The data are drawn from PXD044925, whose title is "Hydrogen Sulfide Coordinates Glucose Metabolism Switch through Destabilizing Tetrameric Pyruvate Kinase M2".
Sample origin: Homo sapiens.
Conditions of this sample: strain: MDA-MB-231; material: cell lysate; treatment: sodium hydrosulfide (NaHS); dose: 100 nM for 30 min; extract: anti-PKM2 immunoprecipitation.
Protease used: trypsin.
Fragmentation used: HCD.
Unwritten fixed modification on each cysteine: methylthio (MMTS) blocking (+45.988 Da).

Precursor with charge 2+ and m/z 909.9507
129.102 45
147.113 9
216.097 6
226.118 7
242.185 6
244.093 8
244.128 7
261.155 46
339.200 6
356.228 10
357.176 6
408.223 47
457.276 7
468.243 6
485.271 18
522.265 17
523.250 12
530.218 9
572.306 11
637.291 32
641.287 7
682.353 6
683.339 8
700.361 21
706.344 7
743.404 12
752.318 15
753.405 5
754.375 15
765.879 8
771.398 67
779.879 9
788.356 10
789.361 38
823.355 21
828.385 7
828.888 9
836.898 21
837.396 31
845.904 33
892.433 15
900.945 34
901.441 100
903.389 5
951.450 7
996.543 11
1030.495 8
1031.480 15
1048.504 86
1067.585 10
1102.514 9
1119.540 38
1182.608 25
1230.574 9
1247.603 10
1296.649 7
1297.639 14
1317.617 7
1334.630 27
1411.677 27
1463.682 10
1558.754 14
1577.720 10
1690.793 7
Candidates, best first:
  KLNESQAPKADNN[Deamidated]FNK, 70%
  KLNESQAPKADN[Deamidated]NFNK, 30%
The doubt is over which residue is modified.
From protein: Immunoglobulin G-binding protein A (spa, P38507)
Protein's organism: Staphylococcus aureus
Assignments for the first candidate: 129.102 (y(1)-H2O), 147.113 (y(1)), 216.097 (internal SQ), 242.185 (b(2)), 244.093 (internal NE), 244.128 (y(2)-NH3), 261.155 (y(2)), 339.200 (b(3)-NH3), 356.228 (b(3)), 357.176 (internal LNE), 408.223 (y(3)), 457.276 (a(4)), 468.243 (b(4)-NH3), 485.271 (b(4)), 523.250 (y(4)), 572.306 (b(5)), 637.291 (y(5)), 641.287 (internal PKADNN[Deamidated]), 682.353 (b(6)-H2O), 683.339 (b(6)-NH3), 700.361 (b(6)), 706.344 (b(13)++), 743.404 (a(7)), 752.318 (y(6)), 754.375 (b(7)-NH3), 771.398 (b(7)), 779.879 (b(14)++), 789.361 (y(14)++), 823.355 (y(7)), 828.385 (b(15)-NH3++), 828.888 (b(15)-NH3++ isotope), 836.898 (b(15)++), 837.396 (y(15)-NH3++), 845.904 (y(15)++), 900.945 (prec-H2O++), 901.441 (prec-NH3++), 951.450 (y(8)), 996.543 (b(9)), 1030.495 (y(9)-H2O), 1031.480 (y(9)-NH3), 1048.504 (y(9)), 1067.585 (b(10)), 1102.514 (y(10)-NH3), 1119.540 (y(10)), 1182.608 (b(11)), 1230.574 (y(11)-NH3), 1247.603 (y(11)), 1296.649 (b(12)), 1334.630 (y(12)), 1411.677 (b(13)), 1463.682 (y(13)), 1558.754 (b(14)), 1577.720 (y(14)), 1690.793 (y(15))